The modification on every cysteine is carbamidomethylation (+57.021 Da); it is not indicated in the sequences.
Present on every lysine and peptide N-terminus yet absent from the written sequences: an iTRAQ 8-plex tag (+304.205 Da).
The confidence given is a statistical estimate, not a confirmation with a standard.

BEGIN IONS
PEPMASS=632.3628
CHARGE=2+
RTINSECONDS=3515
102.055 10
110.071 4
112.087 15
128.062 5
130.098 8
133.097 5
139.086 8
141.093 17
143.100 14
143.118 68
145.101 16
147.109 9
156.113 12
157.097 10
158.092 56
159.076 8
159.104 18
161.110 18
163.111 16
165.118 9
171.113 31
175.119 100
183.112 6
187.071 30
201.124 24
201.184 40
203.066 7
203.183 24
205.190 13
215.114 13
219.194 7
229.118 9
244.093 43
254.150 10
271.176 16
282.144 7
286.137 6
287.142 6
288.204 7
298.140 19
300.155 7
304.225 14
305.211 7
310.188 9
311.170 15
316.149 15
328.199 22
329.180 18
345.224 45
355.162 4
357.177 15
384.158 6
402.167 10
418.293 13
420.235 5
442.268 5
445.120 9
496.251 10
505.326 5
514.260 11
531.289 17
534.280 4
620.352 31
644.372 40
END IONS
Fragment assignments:
  175.119 y1 +R
  288.204 y2 +I
  345.224 y3 +G
  531.289 y5 +GE
  644.372 y6 +I
  418.293 b1 +L
  505.326 b2 +S
  620.352 b3 +D
  158.092 y1-NH3
  271.176 y2-NH3
  328.199 y3-NH3
  514.260 y5-NH3
  244.093 internal GEG
  282.144 internal IGE-H2O
  286.137 internal DIG
  298.140 internal SDI-H2O
  300.155 internal IGE
  316.149 internal SDI
  357.177 internal IGEG
  102.055 imm(E)
  112.087 imm(R-NH3)
  305.211 cleaved tag
Sequence: LSDIGEGIR
Estimated probability: 99%
Alternative assignments: -
PTMs: only the fixed ones
Elemental formula: C47[13C]7H94N15[15N]O18
Calculated mass: 1262.7137 Da
Error: -2.1 ppm
Intensity explained: 47%
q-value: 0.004
From protein: Dihydrolipoamide acetyltransferase component of pyruvate dehydrogenase complex (Dbt, F7EMY8)
Precursor neutral mass: 1262.711 Da

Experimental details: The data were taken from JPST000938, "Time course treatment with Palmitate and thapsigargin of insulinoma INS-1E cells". Derived from Rattus rattus. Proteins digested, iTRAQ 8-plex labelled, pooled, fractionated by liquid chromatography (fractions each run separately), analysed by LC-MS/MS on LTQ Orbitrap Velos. Conditions of this sample: material: INS-1E insulinoma cells; strain: INS-1E. Enzyme: trypsin. Spectra were recorded on LTQ Orbitrap Velos using HCD fragmentation.